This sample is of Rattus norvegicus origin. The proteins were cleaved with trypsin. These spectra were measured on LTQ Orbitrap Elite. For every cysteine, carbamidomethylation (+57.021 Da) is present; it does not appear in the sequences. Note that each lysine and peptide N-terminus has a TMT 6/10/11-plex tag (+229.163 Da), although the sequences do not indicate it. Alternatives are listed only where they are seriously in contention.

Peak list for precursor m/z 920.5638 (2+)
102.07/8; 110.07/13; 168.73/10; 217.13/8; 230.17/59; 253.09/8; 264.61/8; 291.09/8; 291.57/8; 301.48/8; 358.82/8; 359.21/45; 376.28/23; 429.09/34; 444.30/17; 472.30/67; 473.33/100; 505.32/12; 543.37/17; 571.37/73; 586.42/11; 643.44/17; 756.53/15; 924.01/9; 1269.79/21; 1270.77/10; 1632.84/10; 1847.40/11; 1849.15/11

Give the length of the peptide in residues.
Length: 13 residues.

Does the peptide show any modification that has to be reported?
The answer is no.

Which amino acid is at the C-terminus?
Lysine (K)

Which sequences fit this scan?
ELVPSDTLLGLPK 0.99

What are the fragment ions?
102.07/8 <none>; 110.07/13 <none>; 168.73/10 <none>; 217.13/8 <none>; 230.17/59 <cleaved tag>; 253.09/8 <none>; 264.61/8 <none>; 291.09/8 <none>; 291.57/8 <none>; 301.48/8 <none>; 358.82/8 <none>; 359.21/45 <b1>; 376.28/23 <y1>; 429.09/34 <none>; 444.30/17 <a2>; 472.30/67 <b2>; 473.33/100 <y2>; 505.32/12 <none>; 543.37/17 <a3>; 571.37/73 <b3>; 586.42/11 <y3>; 643.44/17 <none>; 756.53/15 <none>; 924.01/9 <none>; 1269.79/21 <none>; 1270.77/10 <none>; 1632.84/10 <none>; 1847.40/11 <none>; 1849.15/11 <none>

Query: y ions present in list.
y1, y2 and y3.